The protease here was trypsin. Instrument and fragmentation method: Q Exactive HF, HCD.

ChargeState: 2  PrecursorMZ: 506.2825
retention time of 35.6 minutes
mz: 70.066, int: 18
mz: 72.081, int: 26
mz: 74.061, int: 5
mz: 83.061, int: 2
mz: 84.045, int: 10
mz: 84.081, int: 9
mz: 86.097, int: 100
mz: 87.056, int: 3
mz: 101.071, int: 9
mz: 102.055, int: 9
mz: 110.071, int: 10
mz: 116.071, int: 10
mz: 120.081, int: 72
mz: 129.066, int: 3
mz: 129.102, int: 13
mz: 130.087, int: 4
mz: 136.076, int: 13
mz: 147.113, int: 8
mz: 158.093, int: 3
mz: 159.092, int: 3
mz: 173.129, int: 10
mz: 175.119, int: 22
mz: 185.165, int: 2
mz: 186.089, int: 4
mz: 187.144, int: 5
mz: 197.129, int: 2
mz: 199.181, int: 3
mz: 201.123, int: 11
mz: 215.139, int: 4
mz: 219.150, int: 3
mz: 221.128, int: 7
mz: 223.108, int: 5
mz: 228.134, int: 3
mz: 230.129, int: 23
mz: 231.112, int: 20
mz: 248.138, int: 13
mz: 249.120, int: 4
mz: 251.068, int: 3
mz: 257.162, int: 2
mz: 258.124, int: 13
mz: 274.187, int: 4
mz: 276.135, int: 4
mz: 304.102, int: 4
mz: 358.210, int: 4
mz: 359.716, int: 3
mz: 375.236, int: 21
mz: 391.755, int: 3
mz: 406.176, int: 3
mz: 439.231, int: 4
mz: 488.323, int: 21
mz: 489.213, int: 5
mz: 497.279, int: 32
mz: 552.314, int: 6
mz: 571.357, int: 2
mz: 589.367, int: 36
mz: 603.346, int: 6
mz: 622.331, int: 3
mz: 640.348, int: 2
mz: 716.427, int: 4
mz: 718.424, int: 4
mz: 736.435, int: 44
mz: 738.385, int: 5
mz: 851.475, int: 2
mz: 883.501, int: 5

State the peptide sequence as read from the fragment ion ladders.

For precursor m/z 506.2825 and charge 2+: neutral mass 1010.550 Da.

y series, read from the C-terminus, starting from water plus a proton (19.018):
y1 175.119: +156.101 = R
y2 274.187: +99.068 = V
y3 375.236: +101.049 = T
y4 488.323: +113.087 = L/I
y5 589.367: +101.044 = T
y6 736.435: +147.068 = F
y7 883.501: +147.066 = F
The last y ion falls 128.06 short of MH+, which corresponds to Q

b ions, from the N-terminus, starting at a proton (1.007):
b2 276.135: +275.128 = a gap, perhaps F + Q, or K + M(+15.99)
b? 738.385: +462.250 = an unread stretch
The last b ion falls 255.16 short of MH+ minus water, which corresponds to a gap, perhaps R + V

With a calculated mass of 1010.555 Da, QFFTLTVR is the matched peptide. The mass differences alone cannot distinguish L from I.

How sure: 0.99
Annotated peaks: {"imm(L/I)": 86.097, "imm(F)": 120.081, "y6": 736.435, "y5": 589.367, "prec-H2O^2": 497.279, "imm(V)": 72.081, "y1": 175.119, "y4": 488.323, "y3": 375.236, "a2": 248.138, "b2-H2O": 258.124, "internal TV": 201.123, "imm(Q-NH3)": 84.045, "internal TV-CO": 173.129, "a1": 101.071, "y7": 883.501, "b6": 738.385, "imm(T)": 74.061, "internal TL-CO": 187.144, "internal TL": 215.139, "y2": 274.187, "y6-H2O": 718.424, "b2": 276.135, "y3-NH3": 358.210, "y1-NH3": 158.093, "b3-NH3": 406.176, "y6-H2O^2": 359.716, "y5-H2O": 571.357, "y2-NH3": 257.162, "internal TL-H2O": 197.129}